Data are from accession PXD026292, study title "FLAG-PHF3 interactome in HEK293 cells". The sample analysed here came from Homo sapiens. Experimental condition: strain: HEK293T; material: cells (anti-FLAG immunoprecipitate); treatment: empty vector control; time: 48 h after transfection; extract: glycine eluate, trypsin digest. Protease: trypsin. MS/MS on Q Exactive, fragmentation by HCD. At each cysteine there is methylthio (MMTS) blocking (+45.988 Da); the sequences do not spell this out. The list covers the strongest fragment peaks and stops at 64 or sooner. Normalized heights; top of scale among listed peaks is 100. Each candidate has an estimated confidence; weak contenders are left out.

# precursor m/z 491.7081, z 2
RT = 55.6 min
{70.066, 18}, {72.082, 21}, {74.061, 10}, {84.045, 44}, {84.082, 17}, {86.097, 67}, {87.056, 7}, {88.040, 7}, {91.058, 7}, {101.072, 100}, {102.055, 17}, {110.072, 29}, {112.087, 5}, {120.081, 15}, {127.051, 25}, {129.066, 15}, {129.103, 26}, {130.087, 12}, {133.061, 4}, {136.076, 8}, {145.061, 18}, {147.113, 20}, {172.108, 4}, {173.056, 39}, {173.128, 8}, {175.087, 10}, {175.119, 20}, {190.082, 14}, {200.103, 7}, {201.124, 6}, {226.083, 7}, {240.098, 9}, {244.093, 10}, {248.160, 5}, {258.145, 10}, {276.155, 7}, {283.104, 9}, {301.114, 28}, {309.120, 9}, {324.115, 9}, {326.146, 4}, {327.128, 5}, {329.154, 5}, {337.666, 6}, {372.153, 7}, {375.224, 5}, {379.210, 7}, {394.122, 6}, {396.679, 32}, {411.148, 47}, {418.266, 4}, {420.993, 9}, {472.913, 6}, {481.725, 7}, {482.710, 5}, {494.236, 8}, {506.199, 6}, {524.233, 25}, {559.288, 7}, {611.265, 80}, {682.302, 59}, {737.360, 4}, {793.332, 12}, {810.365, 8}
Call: GDQASISCR
Estimated confidence: confident
Not ruled out: none close
PTMs: only the fixed ones
Elemental formula: C36H63N13O15S2
Precursor neutral mass: 981.402 Da
Order taken from the database: G1-D2
Marked peaks: 84.045 = imm. Q-NH3, 86.097 = imm. L/I, 88.040 = imm. D, 101.072 = imm. Q, 112.087 = imm. R-NH3, 145.061 = a_2, 172.108 = internal-QA-CO, 173.056 = b_2, 173.128 = internal-SI-CO, 175.119 = y_1, 200.103 = internal-QA, 201.124 = internal-SI, 244.093 = internal-DQ, 283.104 = b_3-H2O, 301.114 = b_3, 324.115 = y_2, 372.153 = b_4, 394.122 = y_3-NH3, 396.679 = y_7-H2O++, 411.148 = y_3, 524.233 = y_4, 611.265 = y_5, 682.302 = y_6, 793.332 = y_7-NH3, 810.365 = y_7